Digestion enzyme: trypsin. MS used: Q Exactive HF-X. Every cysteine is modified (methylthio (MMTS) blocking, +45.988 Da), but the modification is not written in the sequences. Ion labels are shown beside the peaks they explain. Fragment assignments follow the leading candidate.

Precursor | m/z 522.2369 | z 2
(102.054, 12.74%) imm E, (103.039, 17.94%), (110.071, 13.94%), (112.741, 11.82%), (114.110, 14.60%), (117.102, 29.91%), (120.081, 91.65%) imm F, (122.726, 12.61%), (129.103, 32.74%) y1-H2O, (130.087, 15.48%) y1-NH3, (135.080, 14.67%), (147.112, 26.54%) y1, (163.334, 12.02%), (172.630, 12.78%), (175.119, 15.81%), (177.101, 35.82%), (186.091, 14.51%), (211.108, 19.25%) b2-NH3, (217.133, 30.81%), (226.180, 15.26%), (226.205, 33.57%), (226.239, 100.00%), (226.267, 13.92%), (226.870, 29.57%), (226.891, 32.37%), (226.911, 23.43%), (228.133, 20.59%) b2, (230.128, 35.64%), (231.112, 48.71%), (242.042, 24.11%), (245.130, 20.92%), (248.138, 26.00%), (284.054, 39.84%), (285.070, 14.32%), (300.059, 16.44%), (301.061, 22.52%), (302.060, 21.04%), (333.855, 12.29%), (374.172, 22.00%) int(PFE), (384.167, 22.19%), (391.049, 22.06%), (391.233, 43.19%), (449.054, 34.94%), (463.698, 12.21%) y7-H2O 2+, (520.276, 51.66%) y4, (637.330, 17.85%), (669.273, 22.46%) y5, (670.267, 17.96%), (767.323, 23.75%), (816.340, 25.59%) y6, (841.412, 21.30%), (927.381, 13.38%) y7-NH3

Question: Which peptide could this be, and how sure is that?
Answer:
1. VQFCPFEK - very high

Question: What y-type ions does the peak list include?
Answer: y1, y4, y5 and y6.